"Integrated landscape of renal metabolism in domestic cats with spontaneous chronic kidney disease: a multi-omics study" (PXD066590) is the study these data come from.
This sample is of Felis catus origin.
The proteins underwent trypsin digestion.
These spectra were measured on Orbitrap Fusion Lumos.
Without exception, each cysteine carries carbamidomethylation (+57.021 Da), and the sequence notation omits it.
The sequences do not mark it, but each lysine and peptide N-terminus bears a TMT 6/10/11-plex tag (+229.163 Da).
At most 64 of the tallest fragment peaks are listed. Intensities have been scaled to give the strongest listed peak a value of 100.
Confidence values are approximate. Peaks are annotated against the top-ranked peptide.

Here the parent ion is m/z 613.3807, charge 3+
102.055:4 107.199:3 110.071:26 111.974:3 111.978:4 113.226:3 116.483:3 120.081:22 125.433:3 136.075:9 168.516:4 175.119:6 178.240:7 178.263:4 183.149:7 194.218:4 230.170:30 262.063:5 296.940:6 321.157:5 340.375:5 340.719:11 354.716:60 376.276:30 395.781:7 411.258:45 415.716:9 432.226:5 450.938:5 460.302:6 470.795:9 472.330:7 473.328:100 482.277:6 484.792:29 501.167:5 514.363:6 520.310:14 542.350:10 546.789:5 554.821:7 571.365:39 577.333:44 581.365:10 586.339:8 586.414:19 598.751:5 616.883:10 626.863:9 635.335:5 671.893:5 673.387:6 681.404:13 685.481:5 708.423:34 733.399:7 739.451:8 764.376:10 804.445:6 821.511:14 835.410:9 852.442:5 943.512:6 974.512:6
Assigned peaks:
110.071  Imm-H
120.081  Imm-F
230.170  intact tag
354.716  b4 2+
376.276  y1
411.258  b5 2+
432.226  internal-FANV
473.328  y2
484.792  b6 2+
520.310  b7 2+
571.365  b3
577.333  b8 2+
586.414  y3
626.863  b9 2+
685.481  y4
708.423  b4
821.511  b5
Likeliest peptide: LLDHLFANVIPK
Match confidence: secure, 99%
Modifications: only the fixed ones
Theoretical neutral mass: 1837.1231 Da
Explained intensity: 64%
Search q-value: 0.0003
Source protein: Dimethylglycine dehydrogenase (DMGDH, A0ABI7YBQ1)
Location: 548-559
Organism: Felis catus
Stretches of unproven order: L1-D3